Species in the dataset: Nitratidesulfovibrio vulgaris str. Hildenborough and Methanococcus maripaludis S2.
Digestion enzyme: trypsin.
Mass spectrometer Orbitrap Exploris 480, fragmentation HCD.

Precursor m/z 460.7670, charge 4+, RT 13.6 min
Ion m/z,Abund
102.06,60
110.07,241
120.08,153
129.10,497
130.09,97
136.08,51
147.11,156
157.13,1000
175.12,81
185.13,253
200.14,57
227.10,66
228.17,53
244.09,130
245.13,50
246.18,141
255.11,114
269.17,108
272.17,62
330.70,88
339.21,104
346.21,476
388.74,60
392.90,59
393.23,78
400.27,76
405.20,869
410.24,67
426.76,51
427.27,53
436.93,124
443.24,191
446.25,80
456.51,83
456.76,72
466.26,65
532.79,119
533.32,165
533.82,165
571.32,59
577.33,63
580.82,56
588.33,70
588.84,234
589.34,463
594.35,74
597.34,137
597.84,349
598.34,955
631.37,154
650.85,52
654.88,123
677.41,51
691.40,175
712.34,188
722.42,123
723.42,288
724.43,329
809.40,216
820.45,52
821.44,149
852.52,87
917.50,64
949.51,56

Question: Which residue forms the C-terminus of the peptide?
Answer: Arginine, R.

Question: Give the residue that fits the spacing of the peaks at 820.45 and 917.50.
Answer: The gap is 97.05, which matches proline (P), residue mass 97.05.

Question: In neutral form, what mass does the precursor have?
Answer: Result 1839.039 Da; calc: (m/z − 1.00728) × 4.

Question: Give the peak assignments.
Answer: 175.12: y1 +R; 272.17: y2 +P; 400.27: y3 +K; 269.17: y4^2 +H; 594.35: y5 +G; 691.40: y6 +P; 346.21: y6^2; 820.45: y7 +E; 917.50: y8 +P; 532.79: y9^2 +F; 650.85: y11^2 +HV; 571.32: y15^3; 200.14: b2 +KA; 427.27: b4 +NL; 677.41: b6 +IH; 339.21: b6^2; 388.74: b7^2 +V; 577.33: y5-NH3; 410.24: b4-NH3; 330.70: b6-NH3^2; 456.51: parent-NH3^4; 102.06: immonium E; 110.07: immonium H; 120.08: immonium F; 456.76: parent-NH3^4 M+1

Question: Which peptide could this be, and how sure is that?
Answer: KANLIHVFPEPGHKPR 99%

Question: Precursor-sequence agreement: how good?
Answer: Error in ppm: +6.6 (calculated m/z 460.7640).

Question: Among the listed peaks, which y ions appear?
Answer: y1, y2, y3, y4, y5, y6, y7, y8, y9, y11 and y15.

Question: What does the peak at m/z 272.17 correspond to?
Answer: The peak at m/z 272.17 belongs to y2, i.e. the last 2 residues (PR), charge 1+.

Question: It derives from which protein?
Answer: Ribosome maturation factor RimP (rimP, Q72EQ8, Nitratidesulfovibrio vulgaris), residues 156 to 171.